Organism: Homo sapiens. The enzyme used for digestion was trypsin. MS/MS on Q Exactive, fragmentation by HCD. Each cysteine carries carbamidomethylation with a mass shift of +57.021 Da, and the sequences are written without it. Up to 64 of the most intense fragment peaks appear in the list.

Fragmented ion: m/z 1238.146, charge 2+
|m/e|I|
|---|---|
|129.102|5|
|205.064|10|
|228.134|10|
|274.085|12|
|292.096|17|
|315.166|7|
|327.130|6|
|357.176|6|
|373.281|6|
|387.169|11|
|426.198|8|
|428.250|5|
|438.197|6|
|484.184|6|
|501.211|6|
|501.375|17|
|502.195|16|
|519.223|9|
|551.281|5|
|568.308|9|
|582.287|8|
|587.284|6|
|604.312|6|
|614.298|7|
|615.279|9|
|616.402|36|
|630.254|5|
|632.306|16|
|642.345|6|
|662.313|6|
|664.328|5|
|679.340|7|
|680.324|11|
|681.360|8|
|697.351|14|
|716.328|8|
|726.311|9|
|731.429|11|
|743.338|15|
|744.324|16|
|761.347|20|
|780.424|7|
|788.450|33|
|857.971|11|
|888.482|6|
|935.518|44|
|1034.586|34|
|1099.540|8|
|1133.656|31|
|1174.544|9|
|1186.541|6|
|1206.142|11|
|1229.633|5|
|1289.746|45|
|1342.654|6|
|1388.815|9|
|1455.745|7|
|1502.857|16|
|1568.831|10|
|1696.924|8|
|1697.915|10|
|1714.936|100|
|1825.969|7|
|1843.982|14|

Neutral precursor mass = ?
Evaluating 2 × (m/z − 1.00728) gives 2474.277 Da.

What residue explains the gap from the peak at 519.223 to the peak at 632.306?
The gap amounts to 113.083; the matching residue is leucine or isoleucine (L/I) at residue mass 113.084.

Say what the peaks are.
{"373.281": "y3", "501.375": "y4", "616.402": "y5", "731.429": "y6", "788.450": "y7", "935.518": "y8", "1034.586": "y9", "1133.656": "y10", "1289.746": "y12", "1388.815": "y13", "1502.857": "y14", "1714.936": "y16", "857.971": "y16++", "1843.982": "y17", "205.064": "b2", "292.096": "b3", "519.223": "b5", "632.306": "b6", "761.347": "b7", "1186.541": "b11", "129.102": "y1-H2O", "1696.924": "y16-H2O", "1697.915": "y16-NH3", "1825.969": "y17-H2O", "274.085": "b3-H2O", "387.169": "b4-H2O", "501.211": "b5-H2O", "502.195": "b5-NH3", "568.308": "b6-CH4SO", "614.298": "b6-H2O", "615.279": "b6-NH3", "697.351": "b7-CH4SO", "743.338": "b7-H2O", "744.324": "b7-NH3", "1099.540": "b21-H2O++", "604.312": "a6", "1206.142": "precursor-CH4SO++", "1229.633": "precursor-NH3++", "228.134": "int LN", "315.166": "int SLN", "327.130": "int PDN", "357.176": "int NLE", "426.198": "int PDNV", "428.250": "int SLNL", "582.287": "int PDNVGV"}

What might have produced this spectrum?
GM(+15.99)SLNLEPDNVGVVVFGN(+0.98)DKLIK
Match confidence: confident, 99%

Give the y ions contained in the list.
y3, y4, y5, y6, y7, y8, y9, y10, y12, y13, y14, y16 and y17.

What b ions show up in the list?
b2, b3, b5, b6, b7 and b11.

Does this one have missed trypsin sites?
Count: 1. Location: after K20.